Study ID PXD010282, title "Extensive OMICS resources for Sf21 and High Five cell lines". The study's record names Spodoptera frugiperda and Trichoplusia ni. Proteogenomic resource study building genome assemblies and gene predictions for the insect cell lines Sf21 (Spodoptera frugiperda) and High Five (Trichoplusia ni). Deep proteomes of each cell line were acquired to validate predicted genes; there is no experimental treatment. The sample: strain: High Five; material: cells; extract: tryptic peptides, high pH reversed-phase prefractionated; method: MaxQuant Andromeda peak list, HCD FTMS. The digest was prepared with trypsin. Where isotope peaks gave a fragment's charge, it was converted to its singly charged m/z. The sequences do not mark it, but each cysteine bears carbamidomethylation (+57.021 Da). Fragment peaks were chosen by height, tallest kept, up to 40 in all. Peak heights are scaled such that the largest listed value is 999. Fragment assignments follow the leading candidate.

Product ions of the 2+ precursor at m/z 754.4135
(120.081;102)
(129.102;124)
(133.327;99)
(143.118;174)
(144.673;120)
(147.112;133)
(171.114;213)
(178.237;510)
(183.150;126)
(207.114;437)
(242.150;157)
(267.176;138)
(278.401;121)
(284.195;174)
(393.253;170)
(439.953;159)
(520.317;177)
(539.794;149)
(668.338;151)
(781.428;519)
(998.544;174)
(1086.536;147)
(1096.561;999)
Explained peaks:
m/z 120.08: Imm-F
m/z 129.10: y(1)-18
m/z 143.12: a(2)
m/z 147.11: y(1)
m/z 171.11: b(2)
m/z 242.15: int(LQ)
m/z 284.20: b(3)
m/z 393.25: y(3)
m/z 539.79: y(10)-18^2
m/z 668.34: y(6)
m/z 781.43: y(7)
m/z 1096.56: y(10)
Proposed sequence: GLLQSEVLSGMVFK - 0.99
Backbone bonds with an ion: 7 of 13 | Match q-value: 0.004 | Measured neutral mass: 1506.812 Da | Termini: one end was not made by the enzyme | Order not fixed by the main ion series: G1-L2, S5-V7, S9-M11, V12-F13